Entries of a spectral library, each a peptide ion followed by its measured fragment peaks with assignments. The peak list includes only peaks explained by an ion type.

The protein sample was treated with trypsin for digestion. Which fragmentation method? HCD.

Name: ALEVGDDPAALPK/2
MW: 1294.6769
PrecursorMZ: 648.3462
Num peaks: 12
129.103 85 y1-18
130.087 34 y1-17
147.113 55 y1
157.134 83 a2
185.129 68 b2
240.135 20 int. PAA
244.166 37 y2
314.173 27 b3
596.381 26 y6
797.365 100 b8
809.416 24 y8-17
883.458 29 y9
Probability: 0.99